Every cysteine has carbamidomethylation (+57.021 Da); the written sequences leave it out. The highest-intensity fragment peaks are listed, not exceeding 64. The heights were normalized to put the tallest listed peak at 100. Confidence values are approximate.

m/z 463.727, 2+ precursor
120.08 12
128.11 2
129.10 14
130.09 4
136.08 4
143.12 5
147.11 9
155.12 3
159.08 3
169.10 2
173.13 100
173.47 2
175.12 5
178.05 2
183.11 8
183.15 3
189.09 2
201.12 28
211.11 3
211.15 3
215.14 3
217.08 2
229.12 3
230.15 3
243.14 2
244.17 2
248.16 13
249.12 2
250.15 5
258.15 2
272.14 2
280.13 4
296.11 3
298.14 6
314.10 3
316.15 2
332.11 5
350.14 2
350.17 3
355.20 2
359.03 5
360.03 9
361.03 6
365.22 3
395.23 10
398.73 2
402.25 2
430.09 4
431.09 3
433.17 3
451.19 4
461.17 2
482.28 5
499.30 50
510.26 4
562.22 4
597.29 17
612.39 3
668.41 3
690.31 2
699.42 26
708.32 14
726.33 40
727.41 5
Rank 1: SLESDFTK, high
Modified residues: none
Formula: C40H63N9O16
Calculated mass: 925.4393 Da
Explained intensity: 59%
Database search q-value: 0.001
From protein: DNA-directed RNA polymerase subunit beta (rpoB, Q1Q128)
Residues: 280-287
Protein's organism: Kuenenia stuttgartiensis
Measured neutral mass: 925.439 Da
Labelled peaks:
120.08: immonium F
129.10: y_1-H2O
130.09: y_1-NH3
147.11: y_1
173.13: a_2
183.11: b_2-H2O
189.09: internal ES-CO
201.12: b_2
215.14: internal LE-CO
217.08: internal ES
230.15: y_2-H2O
243.14: internal LE
248.16: y_2
249.12: internal FT
314.10: internal ESD-H2O
332.11: internal ESD
350.14: internal SDF
395.23: y_3
451.19: internal SDFT
510.26: y_4
597.29: y_5
708.32: y_6-H2O
726.33: y_6

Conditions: Origin (species): Candidatus Kuenenia stuttgartensis. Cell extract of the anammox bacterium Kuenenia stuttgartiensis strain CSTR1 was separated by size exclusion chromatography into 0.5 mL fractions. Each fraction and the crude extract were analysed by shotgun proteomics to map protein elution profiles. Experimental condition: run type: fraction series; strain: CSTR1; material: cell extract; extract: size exclusion fraction F3 (0.5 mL); fraction: F3. Digestion protease: trypsin. Run on Orbitrap Fusion, fragmented with HCD.